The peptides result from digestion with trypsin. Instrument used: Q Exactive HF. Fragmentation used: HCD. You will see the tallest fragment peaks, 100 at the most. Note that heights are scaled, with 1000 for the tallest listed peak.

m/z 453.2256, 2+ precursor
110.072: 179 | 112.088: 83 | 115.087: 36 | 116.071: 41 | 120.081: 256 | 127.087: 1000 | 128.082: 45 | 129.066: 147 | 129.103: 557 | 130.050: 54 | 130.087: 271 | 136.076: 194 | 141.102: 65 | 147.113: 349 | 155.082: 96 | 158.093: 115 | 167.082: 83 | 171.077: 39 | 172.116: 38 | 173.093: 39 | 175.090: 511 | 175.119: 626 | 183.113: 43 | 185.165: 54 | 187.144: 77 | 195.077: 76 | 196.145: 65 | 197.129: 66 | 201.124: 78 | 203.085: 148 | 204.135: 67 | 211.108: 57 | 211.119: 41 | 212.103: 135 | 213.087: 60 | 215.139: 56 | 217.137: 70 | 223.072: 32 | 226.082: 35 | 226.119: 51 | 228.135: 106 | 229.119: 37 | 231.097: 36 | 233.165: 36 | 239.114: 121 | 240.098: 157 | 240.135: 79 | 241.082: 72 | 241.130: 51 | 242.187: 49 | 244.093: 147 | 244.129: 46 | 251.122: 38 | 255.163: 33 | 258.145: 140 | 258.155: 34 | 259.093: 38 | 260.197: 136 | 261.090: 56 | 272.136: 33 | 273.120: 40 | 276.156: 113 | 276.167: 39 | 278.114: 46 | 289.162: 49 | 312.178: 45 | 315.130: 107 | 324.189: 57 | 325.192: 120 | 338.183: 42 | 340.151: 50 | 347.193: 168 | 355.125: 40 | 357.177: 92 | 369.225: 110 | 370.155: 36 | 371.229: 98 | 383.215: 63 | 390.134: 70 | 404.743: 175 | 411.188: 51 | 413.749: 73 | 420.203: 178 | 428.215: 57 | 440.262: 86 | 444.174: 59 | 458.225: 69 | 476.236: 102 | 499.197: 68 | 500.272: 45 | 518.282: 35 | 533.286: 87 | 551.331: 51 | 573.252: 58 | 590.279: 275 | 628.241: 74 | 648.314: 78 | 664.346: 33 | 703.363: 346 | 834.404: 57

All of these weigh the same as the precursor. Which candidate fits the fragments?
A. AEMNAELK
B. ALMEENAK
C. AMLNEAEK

The answer is AMLNEAEK, option C.

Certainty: 0.99
Fragment ions: 129.10 [y1-H2O]; 175.09 [a2]; 147.11 [y1]; 703.36 [y6]; 590.28 [y5]; 130.09 [y1-NH3]; 347.19 [y3]; 203.09 [b2]; 258.15 [y2-H2O]; 276.16 [y2]; 315.13 [internal NEA]; 476.24 [y4]; 357.18 [internal LNE]; 458.23 [y4-H2O]; 444.17 [internal NEAE]; 573.25 [y5-NH3]; 834.40 [y7]; 428.22 [internal LNEA]